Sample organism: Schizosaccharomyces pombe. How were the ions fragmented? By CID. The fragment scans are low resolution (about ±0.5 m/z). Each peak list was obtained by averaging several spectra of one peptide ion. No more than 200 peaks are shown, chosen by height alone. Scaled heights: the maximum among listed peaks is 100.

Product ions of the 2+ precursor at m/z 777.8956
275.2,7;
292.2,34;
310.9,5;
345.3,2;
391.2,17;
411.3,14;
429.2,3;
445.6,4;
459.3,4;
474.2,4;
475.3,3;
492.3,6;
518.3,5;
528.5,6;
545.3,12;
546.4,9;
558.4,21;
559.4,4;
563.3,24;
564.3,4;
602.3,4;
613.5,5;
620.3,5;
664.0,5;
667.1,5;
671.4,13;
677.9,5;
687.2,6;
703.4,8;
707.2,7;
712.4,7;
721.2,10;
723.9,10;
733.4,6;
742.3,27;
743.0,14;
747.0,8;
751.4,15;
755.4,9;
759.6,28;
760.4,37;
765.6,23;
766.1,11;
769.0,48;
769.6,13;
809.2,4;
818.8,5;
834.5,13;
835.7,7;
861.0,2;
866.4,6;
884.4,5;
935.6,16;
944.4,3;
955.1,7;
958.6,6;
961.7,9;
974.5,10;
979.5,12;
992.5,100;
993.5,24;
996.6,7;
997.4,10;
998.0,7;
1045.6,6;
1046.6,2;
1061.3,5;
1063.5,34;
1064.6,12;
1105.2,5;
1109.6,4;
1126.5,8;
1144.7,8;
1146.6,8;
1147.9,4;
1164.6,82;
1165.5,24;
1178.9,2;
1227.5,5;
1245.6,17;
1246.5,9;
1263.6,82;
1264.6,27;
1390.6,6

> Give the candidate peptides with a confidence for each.
YQVTAGTYLFTYK
Confidence: secure, 99%

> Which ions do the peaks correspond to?
411.3 -> y3 | 558.4 -> y4 | 671.4 -> y5 | 834.5 -> y6 | 935.6 -> y7 | 992.5 -> y8 | 1063.5 -> y9 | 1164.6 -> y10 | 1263.6 -> y11 | 391.2 -> b3 | 492.3 -> b4 | 563.3 -> b5 | 620.3 -> b6 | 884.4 -> b8 | 997.4 -> b9 | 1144.7 -> b10 | 1245.6 -> b11 | 974.5 -> y8-H2O | 1045.6 -> y9-H2O | 1146.6 -> y10-H2O | 275.2 -> b2-NH3 | 474.2 -> b4-H2O | 545.3 -> b5-H2O | 602.3 -> b6-H2O | 703.4 -> b7-H2O | 866.4 -> b8-H2O | 979.5 -> b9-H2O | 1126.5 -> b10-H2O | 1390.6 -> b12-H2O | 292.2 -> b2 or y2-H2O | 769.0 -> p-H2O++ | 559.4 -> y4 13C | 564.3 -> b5 13C | 993.5 -> y8 13C | 1064.6 -> y9 13C | 1165.5 -> y10 13C | 1246.5 -> b11 13C | 1264.6 -> y11 13C

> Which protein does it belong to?
Uncharacterized membrane protein C23A1.05 (SPAC23A1.05, O42843), residues 32 to 44.